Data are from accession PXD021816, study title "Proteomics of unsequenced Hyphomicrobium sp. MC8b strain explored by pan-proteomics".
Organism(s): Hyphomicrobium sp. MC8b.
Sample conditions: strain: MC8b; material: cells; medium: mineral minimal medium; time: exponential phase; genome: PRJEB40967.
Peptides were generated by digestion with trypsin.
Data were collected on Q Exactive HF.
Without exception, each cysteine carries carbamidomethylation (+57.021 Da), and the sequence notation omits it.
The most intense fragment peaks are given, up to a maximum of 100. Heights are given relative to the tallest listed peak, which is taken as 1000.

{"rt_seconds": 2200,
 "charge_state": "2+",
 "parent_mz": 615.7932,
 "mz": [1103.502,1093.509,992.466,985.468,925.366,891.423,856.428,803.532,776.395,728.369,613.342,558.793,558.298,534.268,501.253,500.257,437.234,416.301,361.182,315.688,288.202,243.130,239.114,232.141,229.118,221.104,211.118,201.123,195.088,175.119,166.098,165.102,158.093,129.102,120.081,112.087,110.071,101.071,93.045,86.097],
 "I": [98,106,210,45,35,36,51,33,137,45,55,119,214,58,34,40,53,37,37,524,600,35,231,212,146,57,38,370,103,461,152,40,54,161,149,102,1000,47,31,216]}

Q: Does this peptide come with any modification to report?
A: No modification to report.

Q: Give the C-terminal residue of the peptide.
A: Arginine (R).

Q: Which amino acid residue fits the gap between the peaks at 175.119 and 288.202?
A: Spacing 113.083 -> leucine or isoleucine (L/I), residue mass 113.084.

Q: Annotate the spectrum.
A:
86.097	imm L/I
110.071	imm H
112.087	imm R-NH3
158.093	y1-NH3
175.119	y1
201.123	int(DL-CO)
211.118	a2
221.104	b2-H2O
229.118	int(DL)
239.114	b2
288.202	y2
534.268	y4
776.395	y6
891.423	y7
925.366	b8-H2O
992.466	y8
1093.509	y9

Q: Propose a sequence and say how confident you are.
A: HTTDLEMDLR [99%]

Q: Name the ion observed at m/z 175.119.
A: m/z 175.119 is identified as y1, representing the last residue (R), charge 1+.